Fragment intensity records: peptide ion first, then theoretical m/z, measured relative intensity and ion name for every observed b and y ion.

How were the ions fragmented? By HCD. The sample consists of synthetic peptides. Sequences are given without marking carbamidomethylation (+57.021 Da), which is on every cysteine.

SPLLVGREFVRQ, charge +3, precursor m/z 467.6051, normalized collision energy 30
147.076: 4 (y1)
185.092: 15 (b2)
298.176: 9 (b3)
411.260: 3 (b4)
446.243: 13 (y7++)
495.778: 45 (y8++)
549.314: 2 (y4)
552.320: 90 (y9++)
608.862: 100 (y10++)
657.388: 14 (y11++)
678.357: 1 (y5)

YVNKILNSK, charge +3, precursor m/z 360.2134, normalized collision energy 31
147.113: 30 (y1)
234.145: 65 (y2)
263.139: 13 (b2)
348.188: 70 (y3)
351.729: 17 (y6++)
377.182: 4 (b3)
408.751: 30 (y7++)
458.285: 9 (y8++)
461.272: 100 (y4)
574.356: 87 (y5)
618.361: 4 (b5)
702.451: 26 (y6)
816.494: 13 (y7)

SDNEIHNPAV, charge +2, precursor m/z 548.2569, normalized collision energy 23
118.086: 16 (y1)
189.123: 2 (y2)
203.066: 19 (b2)
286.176: 21 (y3)
317.109: 7 (b3)
400.219: 6 (y4)
405.672: 15 (b7++)
446.152: 7 (b4)
447.227: 7 (y8++)
454.199: 31 (b8++)
489.717: 100 (b9++)
537.278: 14 (y5)
559.236: 6 (b5)
650.362: 17 (y6)
696.295: 8 (b6)
779.405: 8 (y7)
810.338: 66 (b7)
893.448: 19 (y8)
907.390: 4 (b8)
978.428: 33 (b9)